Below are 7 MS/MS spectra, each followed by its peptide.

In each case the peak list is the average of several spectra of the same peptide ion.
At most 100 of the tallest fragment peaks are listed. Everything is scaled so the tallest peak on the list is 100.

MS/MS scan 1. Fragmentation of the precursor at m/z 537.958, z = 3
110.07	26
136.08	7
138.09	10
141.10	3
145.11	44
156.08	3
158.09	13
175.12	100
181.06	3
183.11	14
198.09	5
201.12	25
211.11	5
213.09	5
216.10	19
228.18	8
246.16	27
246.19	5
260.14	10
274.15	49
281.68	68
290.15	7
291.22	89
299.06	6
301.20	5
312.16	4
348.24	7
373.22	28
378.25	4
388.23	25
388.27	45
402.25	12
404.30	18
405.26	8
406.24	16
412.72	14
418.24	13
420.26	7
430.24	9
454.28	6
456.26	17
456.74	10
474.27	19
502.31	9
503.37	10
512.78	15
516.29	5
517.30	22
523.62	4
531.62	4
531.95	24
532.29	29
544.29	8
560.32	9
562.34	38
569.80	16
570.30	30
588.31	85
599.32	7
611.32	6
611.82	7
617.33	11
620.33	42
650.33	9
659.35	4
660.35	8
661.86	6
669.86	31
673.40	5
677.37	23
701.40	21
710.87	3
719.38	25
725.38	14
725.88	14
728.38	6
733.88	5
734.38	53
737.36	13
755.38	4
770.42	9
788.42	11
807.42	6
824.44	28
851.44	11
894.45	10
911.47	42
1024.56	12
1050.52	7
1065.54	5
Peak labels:
175.12	y1 +R
290.15	y2 +D
562.34	y3 +K(itraq4)
281.68	y3(2+)
677.37	y4 +D
824.44	y5 +F
412.72	y5(2+)
911.47	y6 +S
1024.56	y7 +L
512.78	y7(2+)
569.80	y8(2+) +N
620.33	y9(2+) +T
669.86	y10(2+) +V
274.15	b1 +(itraq4)-E
373.22	b2 +V
474.27	b3 +T
588.31	b4 +N
701.40	b5 +L
788.42	b6 +S
1050.52	b8 +FD
719.38	b10(2+) +K(itraq4)D
158.09	y1-NH3
659.35	y4-H2O
660.35	y4-NH3
807.42	y5-NH3
894.45	y6-NH3
611.32	y9-H2O(2+)
611.82	y9-NH3(2+)
456.26	b3-H2O
570.30	b4-H2O
770.42	b6-H2O
710.87	b10-NH3(2+)
246.16	a1
560.32	a4
673.40	a5
531.95	precursor-H2O(3+)
532.29	precursor-NH3(3+)
183.11	int. VT-H2O
198.09	int. TN-H2O
201.12	int. VT
216.10	int. TN
388.23	int. DK(itraq4)
650.33	int. FDK(itraq4)D
145.11	whole tag
Rank 1: (itraq4)-EVTNLSFDK(itraq4)DR, confident, 99%
Calculated mass: 1610.8508 Da
Bond coverage: 10 of 10

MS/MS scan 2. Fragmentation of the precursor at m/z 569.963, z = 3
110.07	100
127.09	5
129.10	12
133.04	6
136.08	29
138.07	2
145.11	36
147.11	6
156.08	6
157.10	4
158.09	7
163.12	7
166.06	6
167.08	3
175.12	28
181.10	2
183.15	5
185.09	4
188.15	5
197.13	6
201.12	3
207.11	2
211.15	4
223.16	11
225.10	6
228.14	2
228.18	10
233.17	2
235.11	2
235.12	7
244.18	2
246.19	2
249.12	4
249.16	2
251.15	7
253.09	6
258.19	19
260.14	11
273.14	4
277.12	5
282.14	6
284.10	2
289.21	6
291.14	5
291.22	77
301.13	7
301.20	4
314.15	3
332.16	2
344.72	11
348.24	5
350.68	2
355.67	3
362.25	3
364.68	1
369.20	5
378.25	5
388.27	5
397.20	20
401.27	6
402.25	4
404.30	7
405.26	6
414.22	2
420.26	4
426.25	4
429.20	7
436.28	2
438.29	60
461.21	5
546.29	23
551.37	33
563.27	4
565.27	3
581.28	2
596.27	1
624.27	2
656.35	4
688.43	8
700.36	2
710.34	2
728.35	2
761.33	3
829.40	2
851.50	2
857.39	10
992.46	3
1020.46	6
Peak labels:
291.22	y1 +K(itraq4)
438.29	y2 +F
551.37	y3 +I
688.43	y4 +H
344.72	y4(2+)
851.50	y5 +Y
426.25	y5(2+)
656.35	y9(2+)
260.14	b1 +(itraq4)-D
397.20	b2 +H
581.28	b4 +PS
291.14	b4(2+)
728.35	b5 +F
364.68	b5(2+)
857.39	b6 +E
429.20	b6(2+)
1020.46	b7 +Y
563.27	b4-H2O
282.14	b4-H2O(2+)
710.34	b5-H2O
355.67	b5-H2O(2+)
369.20	a2
700.36	a5
829.40	a6
992.46	a7
157.10	int. PS-CO
167.08	int. PS-H2O
185.09	int. PS
207.11	int. SF-CO
223.16	int. HI-CO
235.11	int. SF
235.12	int. HP
249.12	int. FE-CO
251.15	int. HI
273.14	int. YH-CO
277.12	int. FE
301.13	int. YH
314.15	int. PSF-H2O
332.16	int. PSF
414.22	int. YHI
461.21	int. PSFE
624.27	int. PSFEY
761.33	int. PSFEYH
110.07	immonium H
136.08	immonium Y
145.11	whole tag
Rank 1: (itraq4)-DHPSFEYHIFK(itraq4), confident, 99%
Calculated mass: 1706.8660 Da
Bond coverage: 9 of 10

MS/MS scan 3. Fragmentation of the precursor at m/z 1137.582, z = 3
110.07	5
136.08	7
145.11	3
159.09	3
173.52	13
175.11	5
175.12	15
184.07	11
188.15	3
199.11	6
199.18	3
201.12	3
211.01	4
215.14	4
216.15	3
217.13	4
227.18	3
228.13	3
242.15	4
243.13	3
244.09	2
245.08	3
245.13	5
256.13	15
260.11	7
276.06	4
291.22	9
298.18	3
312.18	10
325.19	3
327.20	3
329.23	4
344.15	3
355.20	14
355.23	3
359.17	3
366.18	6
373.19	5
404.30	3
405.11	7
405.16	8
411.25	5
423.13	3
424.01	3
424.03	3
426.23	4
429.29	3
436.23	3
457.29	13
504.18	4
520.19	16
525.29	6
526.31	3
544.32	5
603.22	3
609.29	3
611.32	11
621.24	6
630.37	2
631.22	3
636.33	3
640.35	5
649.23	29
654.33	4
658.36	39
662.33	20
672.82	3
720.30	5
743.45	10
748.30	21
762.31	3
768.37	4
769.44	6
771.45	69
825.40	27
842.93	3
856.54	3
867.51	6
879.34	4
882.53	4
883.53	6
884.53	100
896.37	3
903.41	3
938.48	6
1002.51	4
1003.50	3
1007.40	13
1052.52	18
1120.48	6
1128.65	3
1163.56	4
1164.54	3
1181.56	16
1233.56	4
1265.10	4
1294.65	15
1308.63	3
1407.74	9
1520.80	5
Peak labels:
175.12	y1 +R
312.18	y2 +H
411.25	y3 +V
525.29	y4 +N
654.33	y5 +E
768.37	y6 +N
825.40	y7 +G
938.48	y8 +L
1052.52	y9 +N
1181.56	y10 +E
1294.65	y11 +L
1407.74	y12 +L
1520.80	y13 +L
216.15	b1 +(itraq4)-A
329.23	b2 +L
457.29	b3 +Q
544.32	b4 +S
658.36	b5 +N
771.45	b6 +I
884.53	b7 +I
1128.65	b9 +PF
636.33	y5-H2O
1163.56	y10-H2O
1164.54	y10-NH3
526.31	b4-H2O
640.35	b5-H2O
867.51	b7-NH3
188.15	a1
429.29	a3
630.37	a5
743.45	a6
856.54	a7
199.18	int. II-CO
215.14	int. LE-CO
217.13	int. PF-CO
227.18	int. II
228.13	int. NI
242.15	int. LQ
243.13	int. LE
244.09	int. EN
245.08	int. DE
245.13	int. PF
260.11	int. MQ
276.06	int. C(cam)D
344.15	int. DEV
355.23	int. QLL
359.17	int. VMQ
373.19	int. MQL
405.11	int. C(cam)DE
405.16	int. PFC(cam)
423.13	int. FC(cam)D
504.18	int. C(cam)DEV
520.19	int. PFC(cam)D
649.23	int. PFC(cam)DE
748.30	int. PFC(cam)DEV
110.07	immonium H
145.11	whole tag
Rank 1: (itraq4)-ALQSNIIPFC(cam)DEVMQLLLENLGNENVHR, confident, 99%
Calculated mass: 3409.7244 Da
Bond coverage: 21 of 27

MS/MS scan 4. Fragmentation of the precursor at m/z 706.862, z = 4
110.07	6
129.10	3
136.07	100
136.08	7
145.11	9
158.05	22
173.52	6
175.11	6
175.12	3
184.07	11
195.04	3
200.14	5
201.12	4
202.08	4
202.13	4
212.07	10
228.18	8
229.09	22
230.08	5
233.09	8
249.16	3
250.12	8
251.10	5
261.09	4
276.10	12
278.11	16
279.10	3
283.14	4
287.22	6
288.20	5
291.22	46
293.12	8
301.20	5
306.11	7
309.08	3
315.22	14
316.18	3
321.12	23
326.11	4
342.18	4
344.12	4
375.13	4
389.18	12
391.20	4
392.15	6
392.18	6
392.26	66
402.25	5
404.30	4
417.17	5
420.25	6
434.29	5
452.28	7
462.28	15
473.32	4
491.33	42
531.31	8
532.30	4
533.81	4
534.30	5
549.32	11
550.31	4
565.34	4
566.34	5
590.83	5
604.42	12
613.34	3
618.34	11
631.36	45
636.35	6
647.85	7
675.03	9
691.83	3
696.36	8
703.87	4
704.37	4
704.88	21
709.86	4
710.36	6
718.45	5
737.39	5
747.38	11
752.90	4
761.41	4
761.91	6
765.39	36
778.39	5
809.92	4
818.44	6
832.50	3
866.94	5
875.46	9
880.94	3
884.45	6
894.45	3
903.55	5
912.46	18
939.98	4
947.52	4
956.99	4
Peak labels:
291.22	y1 +K(itraq4)
420.25	y2 +E
534.30	y3 +N
631.36	y4 +P
316.18	y4(2+)
903.55	y5 +K(itraq4)
452.28	y5(2+)
533.81	y6(2+) +Y
590.83	y7(2+) +N
647.85	y8(2+) +N
704.88	y9(2+) +N
761.41	y10(2+) +I
818.44	y11(2+) +N
875.46	y12(2+) +N
956.99	y13(2+) +Y
202.13	b1 +(itraq4)-G
315.22	b2 +I
462.28	b3 +F
549.32	b4 +S
636.35	b5 +S
765.39	b6 +E
912.46	b7 +F
402.25	y2-H2O
613.34	y4-H2O
696.36	y9-NH3(2+)
752.90	y10-NH3(2+)
809.92	y11-NH3(2+)
866.94	y12-NH3(2+)
531.31	b4-H2O
618.34	b5-H2O
747.38	b6-H2O
894.45	b7-H2O
287.22	a2
434.29	a3
737.39	a6
884.45	a7
229.09	int. NN
250.12	int. YN-CO
278.11	int. YN
342.18	int. NNI
392.15	int. YNN
550.31	int. NYK(itraq4)
136.07	immonium Y
145.11	whole tag
761.91	y10(2+)+i
Rank 1: (itraq4)-GIFSSEFYNNINNNYK(itraq4)PNEK(itraq4), confident, 99%
Calculated mass: 2823.4193 Da
Bond coverage: 19 of 19

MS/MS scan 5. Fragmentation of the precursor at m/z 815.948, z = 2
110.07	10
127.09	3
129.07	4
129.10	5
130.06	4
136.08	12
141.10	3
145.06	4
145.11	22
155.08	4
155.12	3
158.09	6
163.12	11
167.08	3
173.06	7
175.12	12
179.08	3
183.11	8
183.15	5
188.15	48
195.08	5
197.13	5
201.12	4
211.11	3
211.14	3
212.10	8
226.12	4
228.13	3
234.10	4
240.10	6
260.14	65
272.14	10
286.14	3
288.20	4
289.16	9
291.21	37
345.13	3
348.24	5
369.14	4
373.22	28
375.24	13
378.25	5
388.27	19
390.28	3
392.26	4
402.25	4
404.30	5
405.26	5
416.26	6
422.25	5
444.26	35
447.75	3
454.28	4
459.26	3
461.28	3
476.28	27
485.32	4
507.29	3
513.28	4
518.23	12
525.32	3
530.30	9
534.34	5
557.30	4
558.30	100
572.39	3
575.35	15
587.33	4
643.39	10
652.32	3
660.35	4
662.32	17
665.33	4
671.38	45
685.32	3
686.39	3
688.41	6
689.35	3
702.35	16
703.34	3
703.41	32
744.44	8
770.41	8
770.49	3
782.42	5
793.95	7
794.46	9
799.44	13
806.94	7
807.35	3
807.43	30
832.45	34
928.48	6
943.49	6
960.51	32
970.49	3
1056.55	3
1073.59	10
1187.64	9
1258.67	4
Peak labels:
175.12	y1 +R
288.20	y2 +L
375.24	y3 +S
476.28	y4 +T
575.35	y5 +V
703.41	y6 +Q
832.45	y7 +E
960.51	y8 +Q
1073.59	y9 +L
1187.64	y10 +N
1258.67	y11 +A
686.39	y12(2+) +I
260.14	b1 +(itraq4)-D
373.22	b2 +I
444.26	b3 +A
558.30	b4 +N
671.38	b5 +L
799.44	b6 +Q
928.48	b7 +E
1056.55	b8 +Q
158.09	y1-NH3
459.26	y4-NH3
943.49	y8-NH3
782.42	b6-NH3
416.26	a3
530.30	a4
643.39	a5
806.94	precursor-H2O(2+)
807.43	precursor-NH3(2+)
183.11	int. VT-H2O
201.12	int. VT
228.13	int. NL
145.11	whole tag
Rank 1: (itraq4)-DIANLQEQVTSLR, confident, 99%
Calculated mass: 1629.8808 Da
Bond coverage: 12 of 12

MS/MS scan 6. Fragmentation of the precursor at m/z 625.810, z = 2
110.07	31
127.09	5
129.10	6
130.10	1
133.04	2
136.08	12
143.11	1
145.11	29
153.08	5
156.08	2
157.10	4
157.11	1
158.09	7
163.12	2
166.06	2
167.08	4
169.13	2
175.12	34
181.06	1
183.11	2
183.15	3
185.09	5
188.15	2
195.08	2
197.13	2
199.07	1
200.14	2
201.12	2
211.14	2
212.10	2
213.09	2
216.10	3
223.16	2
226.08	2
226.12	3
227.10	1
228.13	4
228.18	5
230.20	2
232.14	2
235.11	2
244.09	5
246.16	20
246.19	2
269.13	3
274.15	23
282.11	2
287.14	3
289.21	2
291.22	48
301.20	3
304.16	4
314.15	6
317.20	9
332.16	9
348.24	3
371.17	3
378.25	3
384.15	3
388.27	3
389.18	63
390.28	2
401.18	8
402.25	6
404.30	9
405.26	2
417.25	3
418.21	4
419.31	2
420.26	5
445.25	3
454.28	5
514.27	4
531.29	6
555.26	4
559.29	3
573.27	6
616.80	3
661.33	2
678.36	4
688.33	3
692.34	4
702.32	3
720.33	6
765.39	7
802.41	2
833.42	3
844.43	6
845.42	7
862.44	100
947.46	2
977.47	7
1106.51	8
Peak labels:
175.12	y1 +R
304.16	y2 +E
418.21	y3 +N
531.29	y4 +L
678.36	y5 +F
765.39	y6 +S
862.44	y7 +P
977.47	y8 +D
274.15	b1 +(itraq4)-E
389.18	b2 +D
573.27	b4 +PS
720.33	b5 +F
833.42	b6 +L
947.46	b7 +N
157.11	y1-H2O
158.09	y1-NH3
287.14	y2-NH3
401.18	y3-NH3
514.27	y4-NH3
661.33	y5-NH3
844.43	y7-H2O
845.42	y7-NH3
371.17	b2-H2O
555.26	b4-H2O
702.32	b5-H2O
246.16	a1
692.34	a5
616.80	precursor-H2O(2+)
157.10	int. PS-CO
167.08	int. PS-H2O
185.09	int. PS
200.14	int. LN-CO
213.09	int. DP
216.10	int. NE-CO
226.08	int. NE-H2O
228.13	int. LN
235.11	int. SF
244.09	int. NE
314.15	int. PSF-H2O
332.16	int. PSF
445.25	int. PSFL
559.29	int. PSFLN
688.33	int. PSFLNE
145.11	whole tag
Rank 1: (itraq4)-EDPSFLNER, confident, 99%
Calculated mass: 1249.6061 Da
Bond coverage: 8 of 8

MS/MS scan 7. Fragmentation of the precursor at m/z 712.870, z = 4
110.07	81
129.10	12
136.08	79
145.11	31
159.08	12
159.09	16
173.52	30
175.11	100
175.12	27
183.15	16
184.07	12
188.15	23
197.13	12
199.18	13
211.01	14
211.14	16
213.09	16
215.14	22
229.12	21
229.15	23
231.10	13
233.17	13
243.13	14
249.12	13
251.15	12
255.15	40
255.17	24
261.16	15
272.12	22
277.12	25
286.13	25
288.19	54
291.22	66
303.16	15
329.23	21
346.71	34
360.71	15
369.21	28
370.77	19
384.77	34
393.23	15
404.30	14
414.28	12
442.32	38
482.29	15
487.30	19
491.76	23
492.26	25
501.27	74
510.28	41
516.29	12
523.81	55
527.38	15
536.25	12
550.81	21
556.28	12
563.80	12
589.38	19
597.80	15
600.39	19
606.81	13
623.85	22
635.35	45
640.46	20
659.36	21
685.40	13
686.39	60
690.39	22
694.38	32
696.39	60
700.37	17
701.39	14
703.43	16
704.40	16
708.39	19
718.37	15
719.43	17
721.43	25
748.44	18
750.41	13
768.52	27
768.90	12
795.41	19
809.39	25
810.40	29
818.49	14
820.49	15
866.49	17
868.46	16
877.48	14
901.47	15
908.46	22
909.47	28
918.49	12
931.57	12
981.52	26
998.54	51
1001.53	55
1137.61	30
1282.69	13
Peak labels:
291.22	y1 +K(itraq4)
704.40	y4 +PC(cam)R
1001.53	y7 +PAE
501.27	y7(2+)
550.81	y8(2+) +V
510.28	b3 +(itraq4)-DLH
360.71	b5(2+) +PL
491.76	b7(2+) +FD
556.28	b8(2+) +E
606.81	b9(2+) +T
686.39	y4-H2O
597.80	b9-H2O(2+)
809.39	b12-H2O(2+)
482.29	a3
110.07	immonium H
145.11	whole tag
492.26	b7(2+)+i
Rank 1: (itraq4)-DLHPLFDETFEFLVPAEPC(cam)RK(itraq4), fairly confident, 90%
Calculated mass: 2847.4509 Da
Bond coverage: 9 of 20

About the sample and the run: The sample comes from Plasmodium falciparum. Fragmented using HCD.